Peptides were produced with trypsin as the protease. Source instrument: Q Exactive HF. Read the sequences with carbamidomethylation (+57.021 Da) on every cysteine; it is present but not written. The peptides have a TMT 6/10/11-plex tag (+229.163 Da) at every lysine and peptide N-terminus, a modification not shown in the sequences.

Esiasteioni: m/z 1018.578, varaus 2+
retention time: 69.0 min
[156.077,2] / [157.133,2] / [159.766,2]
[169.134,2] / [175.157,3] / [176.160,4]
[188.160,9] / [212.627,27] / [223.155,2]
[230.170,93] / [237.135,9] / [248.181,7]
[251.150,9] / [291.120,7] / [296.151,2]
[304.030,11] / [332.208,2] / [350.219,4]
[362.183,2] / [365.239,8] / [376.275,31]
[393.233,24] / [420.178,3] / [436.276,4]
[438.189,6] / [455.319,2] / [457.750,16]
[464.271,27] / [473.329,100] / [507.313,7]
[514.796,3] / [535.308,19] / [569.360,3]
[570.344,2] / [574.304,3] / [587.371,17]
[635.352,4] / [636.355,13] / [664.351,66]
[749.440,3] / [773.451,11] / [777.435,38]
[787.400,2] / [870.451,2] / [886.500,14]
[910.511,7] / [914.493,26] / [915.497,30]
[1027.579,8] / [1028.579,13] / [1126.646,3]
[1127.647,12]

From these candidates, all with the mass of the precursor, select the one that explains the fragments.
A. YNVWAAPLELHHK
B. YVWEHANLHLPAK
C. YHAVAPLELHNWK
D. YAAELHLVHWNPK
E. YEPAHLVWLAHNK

D, namely YAAELHLVHWNPK. Tally of matched b and y ions: 2 for A, 2 for B, 2 for C, 14 for D and 2 for E.

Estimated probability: 99%
Labelled peaks: int(LH-CO) 223.155; cleaved tag 230.170; int(VH) 237.135; int(LH) 251.150; int(HLV) 350.219; a_1+ 365.239; y_1+ 376.275; b_1+ 393.233; a_2+ 436.276; int(HWN) 438.189; y_2-H2O+ 455.319; b_6++ 457.750; b_2+ 464.271; y_2+ 473.329; a_3+ 507.313; b_3+ 535.308; y_3-H2O+ 569.360; y_3-NH3+ 570.344; y_3+ 587.371; a_4+ 636.355; b_4+ 664.351; a_5+ 749.440; y_4+ 773.451; b_5+ 777.435; a_6+ 886.500; y_5+ 910.511; b_6+ 914.493; b_6+ isotope 915.497; b_7+ 1027.579; b_8+ 1126.646